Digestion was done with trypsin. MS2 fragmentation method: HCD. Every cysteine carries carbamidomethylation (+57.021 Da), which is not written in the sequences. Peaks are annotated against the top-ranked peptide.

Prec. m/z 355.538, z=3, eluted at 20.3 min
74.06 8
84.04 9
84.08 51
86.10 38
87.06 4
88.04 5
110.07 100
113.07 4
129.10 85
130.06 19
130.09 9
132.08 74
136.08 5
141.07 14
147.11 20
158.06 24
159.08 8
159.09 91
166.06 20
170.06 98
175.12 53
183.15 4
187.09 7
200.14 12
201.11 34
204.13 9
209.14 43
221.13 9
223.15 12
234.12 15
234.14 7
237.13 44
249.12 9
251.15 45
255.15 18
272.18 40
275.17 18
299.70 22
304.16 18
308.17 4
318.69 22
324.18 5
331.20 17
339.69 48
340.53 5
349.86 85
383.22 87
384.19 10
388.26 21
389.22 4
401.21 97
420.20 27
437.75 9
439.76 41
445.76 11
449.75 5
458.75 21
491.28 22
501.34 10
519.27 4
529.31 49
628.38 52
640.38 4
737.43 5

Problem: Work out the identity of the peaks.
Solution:
y1	175.12
y2	304.16
y3	401.21
y3^2	201.11
y4	529.31
y5	628.38
y6^2	383.22
y7^2	439.76
y3-NH3	384.19
b5-NH3^2	324.18
a2	272.18
precursor-NH3^3	349.86
internal HV-CO	209.14
internal IH-CO	223.15
internal HV	237.13
internal IH	251.15
imm(E-H2O)	84.04
imm(K-NH3)	84.08
imm(L/I)	86.10
imm(H)	110.07
imm(W)	159.09

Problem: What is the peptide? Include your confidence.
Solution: WIHVKPER
Chance of being right: 99%